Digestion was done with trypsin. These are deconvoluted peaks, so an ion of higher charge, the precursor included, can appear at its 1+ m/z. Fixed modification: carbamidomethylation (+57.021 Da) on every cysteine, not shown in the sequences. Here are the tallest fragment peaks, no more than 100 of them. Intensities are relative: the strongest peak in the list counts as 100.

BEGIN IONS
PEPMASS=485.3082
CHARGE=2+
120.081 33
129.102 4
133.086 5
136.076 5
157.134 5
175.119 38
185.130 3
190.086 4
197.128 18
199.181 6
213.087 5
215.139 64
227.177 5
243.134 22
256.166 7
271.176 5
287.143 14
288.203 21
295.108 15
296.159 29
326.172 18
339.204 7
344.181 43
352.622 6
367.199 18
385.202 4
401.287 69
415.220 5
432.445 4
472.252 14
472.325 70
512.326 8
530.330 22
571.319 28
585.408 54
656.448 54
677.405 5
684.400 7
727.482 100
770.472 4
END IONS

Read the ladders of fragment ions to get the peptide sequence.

The uncharged mass of the precursor at m/z 485.3082 (2+) is 968.602 Da.

The y ladder begins at 19.018 (water plus a proton) and is read from the C-terminus:
y1 175.119: +156.101 = R
y2 288.203: +113.084 = L/I
y3 401.287: +113.084 = L/I
y4 472.325: +71.038 = A
y5 585.408: +113.083 = L/I
y6 656.448: +71.040 = A
y7 727.482: +71.034 = A
From the last y ion up to MH+: 242.13 = a gap that may be E + L/I, or K + N (this step gives no order)

Result: (242.13 Da)AALALLR, incomplete where a mass is shown. I and L are not distinguished.

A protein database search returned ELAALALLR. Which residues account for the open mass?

242.13 Da is EL, whose residues add up to 242.127.
The peptide's calculated mass is 968.602 Da.

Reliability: 99%
Explained peaks: 175.119 -> y1, 288.203 -> y2, 401.287 -> y3, 472.325 -> y4, 585.408 -> y5, 656.448 -> y6, 727.482 -> y7, 243.134 -> b2, 271.176 -> y2-NH3, 296.159 -> b3-H2O, 367.199 -> b4-H2O, 215.139 -> a2, 157.134 -> internal LA-CO, 185.130 -> internal LA, 199.181 -> internal LL-CO, 227.177 -> internal LL, 256.166 -> internal LAA